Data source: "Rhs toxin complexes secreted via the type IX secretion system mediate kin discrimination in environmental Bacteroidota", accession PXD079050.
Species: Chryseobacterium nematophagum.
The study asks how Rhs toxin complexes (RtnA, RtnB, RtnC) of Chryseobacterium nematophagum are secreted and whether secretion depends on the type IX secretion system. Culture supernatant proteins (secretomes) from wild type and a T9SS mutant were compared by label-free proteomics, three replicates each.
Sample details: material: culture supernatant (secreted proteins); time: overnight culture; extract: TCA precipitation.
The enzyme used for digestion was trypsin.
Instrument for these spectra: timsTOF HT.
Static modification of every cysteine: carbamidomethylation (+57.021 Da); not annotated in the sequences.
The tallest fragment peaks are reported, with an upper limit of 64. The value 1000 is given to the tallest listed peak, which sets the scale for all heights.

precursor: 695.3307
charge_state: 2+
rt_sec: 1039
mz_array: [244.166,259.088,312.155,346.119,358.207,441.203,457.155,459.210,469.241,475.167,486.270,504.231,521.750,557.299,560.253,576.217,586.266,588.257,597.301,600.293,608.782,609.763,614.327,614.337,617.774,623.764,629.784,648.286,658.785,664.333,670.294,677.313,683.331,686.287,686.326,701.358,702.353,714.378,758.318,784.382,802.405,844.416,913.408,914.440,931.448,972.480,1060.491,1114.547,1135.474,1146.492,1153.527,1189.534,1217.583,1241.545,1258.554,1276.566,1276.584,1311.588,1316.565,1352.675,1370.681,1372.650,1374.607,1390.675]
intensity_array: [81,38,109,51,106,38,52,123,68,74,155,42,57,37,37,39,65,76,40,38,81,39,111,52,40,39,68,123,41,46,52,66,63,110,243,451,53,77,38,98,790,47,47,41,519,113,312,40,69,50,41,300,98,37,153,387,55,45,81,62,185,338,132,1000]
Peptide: ISEEETSQQNPK
Match confidence: 99%
Mods: none; Formula: C56H92N16O25; Monoisotopic mass: 1388.6420 Da; Precursor mass error: +3.5 ppm; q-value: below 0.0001; Protein's organism: Chryseobacterium nematophagum; Stretches of unproven order: P11-K12
Peaks accounted for: 244.166 (y2) | 358.207 (y3) | 486.270 (y4) | 614.327 (y5) | 701.358 (y6) | 802.405 (y7) | 931.448 (y8) | 1060.491 (y9) | 1189.534 (y10) | 1276.566 (y11) | 459.210 (b4) | 588.257 (b5) | 1146.492 (b10) | 469.241 (y4-NH3) | 597.301 (y5-NH3) | 586.266 (y10-H2O 2+) | 1258.554 (y11-H2O) | 629.784 (y11-H2O 2+) | 312.155 (b3-H2O) | 758.318 (b7-H2O) | 560.253 (a5) | 686.326 (precursor-H2O 2+) | 475.167 (int. SEEE)